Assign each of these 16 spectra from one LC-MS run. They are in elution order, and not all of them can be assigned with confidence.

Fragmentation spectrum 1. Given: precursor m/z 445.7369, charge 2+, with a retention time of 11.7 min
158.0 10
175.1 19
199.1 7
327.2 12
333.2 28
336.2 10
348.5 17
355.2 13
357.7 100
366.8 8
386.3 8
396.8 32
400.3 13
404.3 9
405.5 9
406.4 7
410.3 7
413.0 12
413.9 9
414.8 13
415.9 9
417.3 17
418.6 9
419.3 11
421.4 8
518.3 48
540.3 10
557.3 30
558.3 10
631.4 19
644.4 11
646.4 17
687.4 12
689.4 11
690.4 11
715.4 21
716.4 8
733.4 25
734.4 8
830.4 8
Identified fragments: none
Best hit: no confident match

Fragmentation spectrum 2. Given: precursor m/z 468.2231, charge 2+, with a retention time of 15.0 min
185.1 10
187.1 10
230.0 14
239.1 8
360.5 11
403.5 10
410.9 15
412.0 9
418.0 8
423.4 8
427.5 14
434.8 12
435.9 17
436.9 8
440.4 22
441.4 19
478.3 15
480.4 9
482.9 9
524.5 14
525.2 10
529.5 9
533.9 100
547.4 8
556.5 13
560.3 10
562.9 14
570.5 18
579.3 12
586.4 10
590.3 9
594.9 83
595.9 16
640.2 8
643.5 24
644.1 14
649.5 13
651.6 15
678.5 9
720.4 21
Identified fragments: none
Best hit: not identified

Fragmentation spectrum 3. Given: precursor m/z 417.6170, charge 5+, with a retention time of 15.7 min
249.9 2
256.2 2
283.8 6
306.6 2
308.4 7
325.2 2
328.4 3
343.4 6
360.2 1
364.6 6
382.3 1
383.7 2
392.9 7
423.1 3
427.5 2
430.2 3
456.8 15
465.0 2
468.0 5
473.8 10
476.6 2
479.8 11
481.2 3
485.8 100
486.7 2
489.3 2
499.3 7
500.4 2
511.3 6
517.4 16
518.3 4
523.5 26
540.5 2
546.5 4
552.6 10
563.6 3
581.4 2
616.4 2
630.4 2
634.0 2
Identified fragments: none
Best hit: no confident match

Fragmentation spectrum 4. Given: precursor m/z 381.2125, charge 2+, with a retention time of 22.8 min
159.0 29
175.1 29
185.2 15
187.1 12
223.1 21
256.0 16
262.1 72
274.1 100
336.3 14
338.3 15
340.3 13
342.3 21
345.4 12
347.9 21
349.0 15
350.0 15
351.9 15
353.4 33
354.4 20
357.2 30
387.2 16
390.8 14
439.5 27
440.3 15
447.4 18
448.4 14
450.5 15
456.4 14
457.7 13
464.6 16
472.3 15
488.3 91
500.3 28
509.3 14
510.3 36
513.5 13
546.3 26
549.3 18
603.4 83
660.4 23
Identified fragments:
- y1, 175.1
- y2, 262.1
- y4, 488.3
- y5, 603.4
- y6, 660.4
- b2, 159.0
- b3, 274.1
- b4, 387.2
- b5, 500.3
- y3-18, 357.2
- b3-18, 256.0
Best hit: TGDLISR
Estimated confidence: weak
Alternative assignments: GTDLLSR (very weak)
More than one sequence is compatible with the scan.

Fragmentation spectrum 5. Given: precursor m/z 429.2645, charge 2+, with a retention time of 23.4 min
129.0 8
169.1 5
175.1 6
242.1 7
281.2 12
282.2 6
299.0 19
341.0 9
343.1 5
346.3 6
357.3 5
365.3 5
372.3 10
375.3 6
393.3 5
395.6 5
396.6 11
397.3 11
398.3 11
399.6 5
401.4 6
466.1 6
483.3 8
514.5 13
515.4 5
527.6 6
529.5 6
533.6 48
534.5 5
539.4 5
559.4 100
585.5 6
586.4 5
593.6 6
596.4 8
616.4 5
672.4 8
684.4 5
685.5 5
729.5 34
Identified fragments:
- y1, 175.1
- y3, 375.3
- y5, 559.4
- y6, 672.4
- y7, 729.5
- y7^2, 365.3
- b5, 483.3
- y3-18, 357.3
- b2-17, 169.1
- b3-18, 281.2
Best hit: KGIPSSLR
Estimated confidence: strong

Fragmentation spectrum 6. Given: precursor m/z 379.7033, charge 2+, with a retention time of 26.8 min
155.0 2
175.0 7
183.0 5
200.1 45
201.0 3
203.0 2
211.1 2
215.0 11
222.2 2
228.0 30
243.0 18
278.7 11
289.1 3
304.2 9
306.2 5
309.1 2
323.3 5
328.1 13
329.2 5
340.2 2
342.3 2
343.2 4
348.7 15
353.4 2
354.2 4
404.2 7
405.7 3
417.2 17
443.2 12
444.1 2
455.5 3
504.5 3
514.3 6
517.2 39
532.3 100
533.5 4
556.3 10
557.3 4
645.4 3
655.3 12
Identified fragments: none
Best hit: no peptide assigned

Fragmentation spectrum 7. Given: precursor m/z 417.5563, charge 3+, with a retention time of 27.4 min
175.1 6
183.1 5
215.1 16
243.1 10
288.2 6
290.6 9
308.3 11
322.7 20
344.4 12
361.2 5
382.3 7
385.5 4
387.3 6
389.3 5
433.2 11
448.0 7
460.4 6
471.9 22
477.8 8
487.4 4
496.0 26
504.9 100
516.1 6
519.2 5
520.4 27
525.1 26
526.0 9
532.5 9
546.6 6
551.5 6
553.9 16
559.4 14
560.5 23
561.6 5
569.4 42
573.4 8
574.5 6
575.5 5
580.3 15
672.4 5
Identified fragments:
- y4, 559.4
- y7^2, 448.0
- y8^2, 504.9
- y9^2, 569.4
- b2, 243.1
- y8-18^2, 496.0
- y9-18^2, 560.5
- a2, 215.1
Best hit: LENSTFFHKK
Estimated confidence: moderate

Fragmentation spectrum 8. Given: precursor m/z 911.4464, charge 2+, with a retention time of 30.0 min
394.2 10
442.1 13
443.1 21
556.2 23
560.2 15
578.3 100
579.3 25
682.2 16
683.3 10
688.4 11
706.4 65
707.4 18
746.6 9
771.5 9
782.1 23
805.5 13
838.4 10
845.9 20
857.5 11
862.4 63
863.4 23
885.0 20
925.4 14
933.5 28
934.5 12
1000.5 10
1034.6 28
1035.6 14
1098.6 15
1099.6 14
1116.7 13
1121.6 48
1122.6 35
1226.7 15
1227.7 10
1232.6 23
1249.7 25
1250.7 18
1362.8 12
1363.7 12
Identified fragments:
- y3, 394.2
- y5, 578.3
- y6, 706.4
- y7, 805.5
- y8, 862.4
- y9, 933.5
- y10, 1034.6
- y11, 1121.6
- y12, 1249.7
- y13, 1362.8
- y14^2, 746.6
- y15^2, 782.1
- y5-18, 560.2
- y6-18, 688.4
- y12-17, 1232.6
- b4-18, 442.1
- b4-17, 443.1
- b5-17, 556.2
- b7-17, 771.5
- b10-17, 1000.5
- b11-18, 1098.6
- b12-18, 1226.7
- y5+i, 579.3
- y6+i, 707.4
- y8+i, 863.4
- y9+i, 934.5
- y10+i, 1035.6
- y11+i, 1122.6
- y12+i, 1250.7
- y13+i, 1363.7
Best hit: QMAEIQSTAGVKPSC(cam)SK
Estimated confidence: very strong

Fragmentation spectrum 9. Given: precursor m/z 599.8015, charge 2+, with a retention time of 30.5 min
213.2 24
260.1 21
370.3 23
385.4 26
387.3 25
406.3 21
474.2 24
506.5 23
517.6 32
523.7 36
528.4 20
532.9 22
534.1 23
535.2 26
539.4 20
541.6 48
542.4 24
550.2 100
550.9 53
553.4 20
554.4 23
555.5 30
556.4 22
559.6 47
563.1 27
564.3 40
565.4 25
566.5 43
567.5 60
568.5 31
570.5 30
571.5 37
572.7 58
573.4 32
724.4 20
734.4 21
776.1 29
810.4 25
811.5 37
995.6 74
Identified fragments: none
Best hit: no reliable match

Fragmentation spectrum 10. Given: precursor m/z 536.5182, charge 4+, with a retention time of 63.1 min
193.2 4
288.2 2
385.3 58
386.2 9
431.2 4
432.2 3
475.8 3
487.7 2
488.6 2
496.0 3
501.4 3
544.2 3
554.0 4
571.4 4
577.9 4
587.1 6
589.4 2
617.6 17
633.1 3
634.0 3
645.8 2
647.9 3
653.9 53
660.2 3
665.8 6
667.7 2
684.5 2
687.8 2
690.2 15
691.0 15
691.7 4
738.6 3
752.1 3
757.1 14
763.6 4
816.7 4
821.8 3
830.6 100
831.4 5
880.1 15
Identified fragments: none
Best hit: none found

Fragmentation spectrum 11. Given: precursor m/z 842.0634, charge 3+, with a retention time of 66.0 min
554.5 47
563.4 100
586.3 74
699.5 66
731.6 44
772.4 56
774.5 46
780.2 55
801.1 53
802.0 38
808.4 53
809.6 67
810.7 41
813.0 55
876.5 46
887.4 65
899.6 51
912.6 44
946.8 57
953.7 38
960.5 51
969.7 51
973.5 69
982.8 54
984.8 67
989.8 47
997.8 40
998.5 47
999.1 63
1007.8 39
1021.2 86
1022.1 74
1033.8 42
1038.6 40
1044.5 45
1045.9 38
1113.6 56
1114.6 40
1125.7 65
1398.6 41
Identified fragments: none
Best hit: no peptide assigned

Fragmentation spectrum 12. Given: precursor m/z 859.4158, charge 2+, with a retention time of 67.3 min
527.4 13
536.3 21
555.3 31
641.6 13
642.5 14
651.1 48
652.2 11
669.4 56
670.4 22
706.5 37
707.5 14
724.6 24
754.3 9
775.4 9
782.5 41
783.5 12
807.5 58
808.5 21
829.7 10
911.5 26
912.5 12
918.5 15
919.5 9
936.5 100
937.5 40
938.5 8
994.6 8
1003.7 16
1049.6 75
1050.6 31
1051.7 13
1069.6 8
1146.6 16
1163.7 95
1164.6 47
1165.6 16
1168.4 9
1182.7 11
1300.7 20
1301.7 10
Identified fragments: none
Best hit: no peptide assigned

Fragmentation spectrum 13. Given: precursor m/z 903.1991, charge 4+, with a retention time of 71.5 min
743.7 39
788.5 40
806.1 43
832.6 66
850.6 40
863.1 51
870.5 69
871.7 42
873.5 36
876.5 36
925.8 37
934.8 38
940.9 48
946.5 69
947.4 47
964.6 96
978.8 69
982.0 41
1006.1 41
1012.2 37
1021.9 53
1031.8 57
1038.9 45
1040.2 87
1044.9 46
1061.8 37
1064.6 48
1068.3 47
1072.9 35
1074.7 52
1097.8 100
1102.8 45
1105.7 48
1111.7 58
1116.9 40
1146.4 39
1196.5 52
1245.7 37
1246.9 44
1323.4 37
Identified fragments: none
Best hit: no reliable match

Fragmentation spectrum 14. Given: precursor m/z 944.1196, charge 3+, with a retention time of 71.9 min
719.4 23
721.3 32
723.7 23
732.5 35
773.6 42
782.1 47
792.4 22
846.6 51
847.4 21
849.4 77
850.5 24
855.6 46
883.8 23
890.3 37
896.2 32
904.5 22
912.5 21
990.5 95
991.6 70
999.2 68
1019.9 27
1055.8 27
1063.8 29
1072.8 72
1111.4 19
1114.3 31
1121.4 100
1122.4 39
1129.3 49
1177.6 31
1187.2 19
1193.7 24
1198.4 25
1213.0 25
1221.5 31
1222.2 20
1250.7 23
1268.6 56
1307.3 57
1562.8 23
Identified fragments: none
Best hit: not identified

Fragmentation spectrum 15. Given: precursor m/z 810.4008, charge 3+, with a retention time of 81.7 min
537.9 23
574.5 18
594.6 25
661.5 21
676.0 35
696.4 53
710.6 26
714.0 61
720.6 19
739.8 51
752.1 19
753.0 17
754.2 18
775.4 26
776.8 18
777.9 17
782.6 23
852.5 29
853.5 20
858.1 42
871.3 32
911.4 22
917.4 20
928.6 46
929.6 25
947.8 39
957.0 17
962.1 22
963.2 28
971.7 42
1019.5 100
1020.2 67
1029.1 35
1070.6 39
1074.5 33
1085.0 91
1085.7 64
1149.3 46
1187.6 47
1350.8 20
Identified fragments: none
Best hit: none found

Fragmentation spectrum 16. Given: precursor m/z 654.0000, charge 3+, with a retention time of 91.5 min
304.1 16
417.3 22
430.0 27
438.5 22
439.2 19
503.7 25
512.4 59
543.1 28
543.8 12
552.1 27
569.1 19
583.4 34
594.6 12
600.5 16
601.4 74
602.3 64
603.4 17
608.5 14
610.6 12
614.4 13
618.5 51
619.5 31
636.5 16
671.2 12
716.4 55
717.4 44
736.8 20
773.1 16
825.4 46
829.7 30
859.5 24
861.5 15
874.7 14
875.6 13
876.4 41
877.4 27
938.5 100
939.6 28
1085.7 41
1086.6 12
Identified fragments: none
Best hit: none found

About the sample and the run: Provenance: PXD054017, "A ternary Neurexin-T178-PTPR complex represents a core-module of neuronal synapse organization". Organisms in this study: Mus musculus and Rattus norvegicus. Sample conditions: material: brain membrane fraction; treatment: affinity purification with anti-NRX1-3; method: Orbitrap Elite, CID top10. Protein digestion was performed with trypsin. Which fragmentation method? CID. Fragment masses are of low resolution, good to about 0.5 m/z.